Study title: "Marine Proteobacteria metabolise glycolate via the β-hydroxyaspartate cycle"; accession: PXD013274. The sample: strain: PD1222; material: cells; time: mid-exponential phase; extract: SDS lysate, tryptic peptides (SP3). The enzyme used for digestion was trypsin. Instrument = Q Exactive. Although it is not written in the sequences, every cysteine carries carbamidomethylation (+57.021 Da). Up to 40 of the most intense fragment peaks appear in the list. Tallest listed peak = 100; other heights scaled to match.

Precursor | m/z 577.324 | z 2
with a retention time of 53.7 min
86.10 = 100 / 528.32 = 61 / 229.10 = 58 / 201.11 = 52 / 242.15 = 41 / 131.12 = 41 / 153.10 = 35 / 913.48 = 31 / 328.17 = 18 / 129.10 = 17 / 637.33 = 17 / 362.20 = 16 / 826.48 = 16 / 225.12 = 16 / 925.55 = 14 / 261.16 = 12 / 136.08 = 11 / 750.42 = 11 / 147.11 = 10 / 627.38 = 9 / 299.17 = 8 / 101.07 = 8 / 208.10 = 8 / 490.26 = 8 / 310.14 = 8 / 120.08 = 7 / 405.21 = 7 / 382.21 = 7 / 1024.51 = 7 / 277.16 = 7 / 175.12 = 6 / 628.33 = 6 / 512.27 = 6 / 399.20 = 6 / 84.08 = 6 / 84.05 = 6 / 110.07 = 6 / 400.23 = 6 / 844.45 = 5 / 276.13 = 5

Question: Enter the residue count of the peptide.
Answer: 11 residues in total.

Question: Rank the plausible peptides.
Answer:
  PMVAQVPGLNK | 99%

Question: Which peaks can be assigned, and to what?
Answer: 84.05 immonium Q-NH3, 84.08 immonium K-NH3, 86.10 immonium L/I, 101.07 immonium Q, 129.10 y1-H2O, 147.11 y1, 201.11 a2, 229.10 b2, 261.16 y2, 299.17 int VAQ, 328.17 b3, 382.21 int QVPG, 399.20 b4, 528.32 y5, 627.38 y6, 826.48 y8, 925.55 y9

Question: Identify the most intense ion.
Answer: The ion at m/z 86.10 is immonium L/I, corresponding to the immonium ion of leucine or isoleucine.

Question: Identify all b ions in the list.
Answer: b2, b3 and b4.

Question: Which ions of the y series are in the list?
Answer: y1, y2, y5, y6, y8 and y9.